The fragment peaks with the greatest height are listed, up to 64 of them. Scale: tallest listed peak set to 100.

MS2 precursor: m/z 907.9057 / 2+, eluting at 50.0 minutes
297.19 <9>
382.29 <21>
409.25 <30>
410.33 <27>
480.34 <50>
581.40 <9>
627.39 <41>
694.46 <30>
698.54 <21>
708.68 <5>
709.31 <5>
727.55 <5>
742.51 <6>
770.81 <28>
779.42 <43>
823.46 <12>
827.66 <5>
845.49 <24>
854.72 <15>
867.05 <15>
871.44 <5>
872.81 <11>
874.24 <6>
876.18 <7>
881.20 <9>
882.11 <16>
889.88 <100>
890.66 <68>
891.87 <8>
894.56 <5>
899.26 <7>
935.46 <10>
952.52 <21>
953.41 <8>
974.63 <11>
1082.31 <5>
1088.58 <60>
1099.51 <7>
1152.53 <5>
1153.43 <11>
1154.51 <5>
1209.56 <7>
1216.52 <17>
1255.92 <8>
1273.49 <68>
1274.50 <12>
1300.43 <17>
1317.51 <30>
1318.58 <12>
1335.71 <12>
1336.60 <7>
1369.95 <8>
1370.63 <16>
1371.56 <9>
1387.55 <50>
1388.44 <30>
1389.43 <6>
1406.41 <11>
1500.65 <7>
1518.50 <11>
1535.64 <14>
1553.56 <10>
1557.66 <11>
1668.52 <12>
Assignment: EQGINGQNEM(+15.99)AFAFDK
Estimated probability: 0.99
Molecular formula: C77H115N21O28S | Matched intensity: 54% | Residues whose order the peaks leave open: E1-Q2, F14-K16
Peak identities:
b3-H2O	297.19
y3	409.25
y4	480.34
b6-H2O	581.40
y5	627.39
y12++	694.46
y6	698.54
b7-H2O	709.31
b7	727.55
y14++	779.42
b8-H2O	823.46
y7	845.49
b9-H2O	952.52
y8	974.63
y9	1088.58
b10-H2O	1099.51
y10	1216.52
y11	1273.49
y11 isotope	1274.50
b12	1335.71
b12 isotope	1336.60
y12-NH3	1370.63
y12-NH3 isotope	1371.56
y12	1387.55
y12 isotope	1388.44
y13	1500.65
b14-H2O	1535.64
y14	1557.66

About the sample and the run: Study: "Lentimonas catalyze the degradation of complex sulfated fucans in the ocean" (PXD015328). The sample: organism: Lentimonas sp; material: cells; extract: soluble proteins, in-gel tryptic digest. Protease: trypsin. How were the spectra acquired? On LTQ Orbitrap, using CID. Fragment m/z values are accurate only to about 0.5.